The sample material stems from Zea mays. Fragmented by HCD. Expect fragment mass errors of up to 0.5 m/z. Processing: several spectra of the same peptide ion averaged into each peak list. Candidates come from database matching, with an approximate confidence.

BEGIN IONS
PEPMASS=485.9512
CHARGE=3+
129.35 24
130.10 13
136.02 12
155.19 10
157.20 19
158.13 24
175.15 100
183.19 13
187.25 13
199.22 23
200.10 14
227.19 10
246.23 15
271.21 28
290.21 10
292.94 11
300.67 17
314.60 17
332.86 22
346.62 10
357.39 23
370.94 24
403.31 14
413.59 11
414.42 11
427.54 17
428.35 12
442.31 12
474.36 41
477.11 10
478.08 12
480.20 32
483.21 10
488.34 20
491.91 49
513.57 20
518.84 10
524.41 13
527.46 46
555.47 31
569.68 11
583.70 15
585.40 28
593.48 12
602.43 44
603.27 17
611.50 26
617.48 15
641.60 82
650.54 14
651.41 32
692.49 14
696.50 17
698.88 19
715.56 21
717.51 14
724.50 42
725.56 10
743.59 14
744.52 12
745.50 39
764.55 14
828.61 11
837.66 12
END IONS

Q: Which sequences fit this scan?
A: RRVESLIQALDR (prob. 99%)

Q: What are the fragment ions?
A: y1 +R (175.15), y2 +D (290.21), y3 +L (403.31), y4 +A (474.36), y5 +Q (602.43), y6 +I (715.56), y7 +L (828.61), y11²⁺ (650.54), b4²⁺ (271.21), b8²⁺ (491.91), b9²⁺ +A (527.46), b11²⁺ +LD (641.60), y1-NH3 (158.13), y5-NH3 (585.40), b4-NH3 (524.41), y1-H2O or b2²⁺ (157.20), precursor-H2O³⁺ (480.20), y5 M+1 (603.27)

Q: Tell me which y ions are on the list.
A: y1, y2, y3, y4, y5, y6, y7 and y11.